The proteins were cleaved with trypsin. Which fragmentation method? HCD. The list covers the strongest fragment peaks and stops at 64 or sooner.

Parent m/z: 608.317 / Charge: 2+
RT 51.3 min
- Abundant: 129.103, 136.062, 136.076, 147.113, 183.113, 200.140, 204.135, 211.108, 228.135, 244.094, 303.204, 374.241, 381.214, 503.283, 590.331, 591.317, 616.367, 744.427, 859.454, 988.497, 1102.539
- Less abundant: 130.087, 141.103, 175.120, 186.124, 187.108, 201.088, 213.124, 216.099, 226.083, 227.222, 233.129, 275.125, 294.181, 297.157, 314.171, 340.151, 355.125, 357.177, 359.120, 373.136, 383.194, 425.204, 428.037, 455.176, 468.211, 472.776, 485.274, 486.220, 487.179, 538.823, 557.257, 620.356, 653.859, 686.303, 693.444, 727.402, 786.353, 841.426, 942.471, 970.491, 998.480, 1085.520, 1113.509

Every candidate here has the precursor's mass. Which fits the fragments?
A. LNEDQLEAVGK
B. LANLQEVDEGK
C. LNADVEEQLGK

A, namely LNEDQLEAVGK. The matched b and y ions number 12 for A, 3 for B and 5 for C.

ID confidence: confident
Matched peaks: 129.103 = y_1-H2O, 130.087 = y_1-NH3, 147.113 = y_1, 186.124 = y_2-H2O, 187.108 = y_2-NH3, 200.140 = a_2, 201.088 = EA internal, 204.135 = y_2, 211.108 = b_2-NH3, 216.099 = NE-CO internal, 226.083 = NE-H2O internal, 228.135 = b_2, 244.094 = NE internal, 303.204 = y_3, 314.171 = LEA internal, 340.151 = b_3-NH3, 355.125 = EDQ-H2O internal, 357.177 = b_3, 359.120 = NED internal, 373.136 = EDQ internal, 374.241 = y_4, 455.176 = b_4-NH3, 485.274 = y_5-H2O, 486.220 = EDQL internal, 487.179 = NEDQ internal, 503.283 = y_5, 616.367 = y_6, 727.402 = y_7-NH3, 744.427 = y_7, 859.454 = y_8, 970.491 = y_9-H2O, 988.497 = y_9, 1085.520 = y_10-NH3, 1102.539 = y_10